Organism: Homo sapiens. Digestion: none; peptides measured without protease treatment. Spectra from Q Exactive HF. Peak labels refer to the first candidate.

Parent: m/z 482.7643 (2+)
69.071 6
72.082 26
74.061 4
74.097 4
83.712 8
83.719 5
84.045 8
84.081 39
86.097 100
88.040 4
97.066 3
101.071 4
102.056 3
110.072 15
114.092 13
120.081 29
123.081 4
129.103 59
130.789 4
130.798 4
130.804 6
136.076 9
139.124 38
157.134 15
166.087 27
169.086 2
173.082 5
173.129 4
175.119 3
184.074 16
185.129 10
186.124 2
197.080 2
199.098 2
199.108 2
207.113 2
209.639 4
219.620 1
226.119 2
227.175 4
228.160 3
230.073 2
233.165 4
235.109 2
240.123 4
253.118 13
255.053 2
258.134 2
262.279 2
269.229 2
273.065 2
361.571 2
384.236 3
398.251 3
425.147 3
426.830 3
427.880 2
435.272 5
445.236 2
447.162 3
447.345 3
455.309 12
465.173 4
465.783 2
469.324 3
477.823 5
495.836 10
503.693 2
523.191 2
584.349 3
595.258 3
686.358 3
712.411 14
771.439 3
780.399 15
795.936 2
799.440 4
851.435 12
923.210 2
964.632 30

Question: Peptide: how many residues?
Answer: Number of residues: 9.

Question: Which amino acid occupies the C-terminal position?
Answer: It is phenylalanine (F).

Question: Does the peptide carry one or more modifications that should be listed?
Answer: No, none.

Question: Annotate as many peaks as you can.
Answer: 166.09 -> y1 +F, 253.12 -> y2 +S, 780.40 -> y7, 851.44 -> y8 +A, 185.13 -> b2 +IA, 398.25 -> b4 +GR, 584.35 -> b6 +VS, 712.41 -> b7 +Q, 799.44 -> b8 +S, 235.11 -> y2-H2O, 157.13 -> a2, 384.24 -> int(AGRV), 72.08 -> V immonium, 84.05 -> Q-NH3 immonium, 86.10 -> L/I immonium, 101.07 -> Q immonium, 120.08 -> F immonium

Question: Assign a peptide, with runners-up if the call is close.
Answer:
#1 IAGRVSQSF [firm]

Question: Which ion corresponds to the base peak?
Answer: You are looking at L/I immonium at m/z 86.097, which corresponds to the immonium ion of leucine or isoleucine.

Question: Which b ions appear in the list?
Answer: b2, b4, b6, b7 and b8.

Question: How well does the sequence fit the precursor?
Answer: That is an error of +0.3 ppm, since the calculated m/z is 482.7642.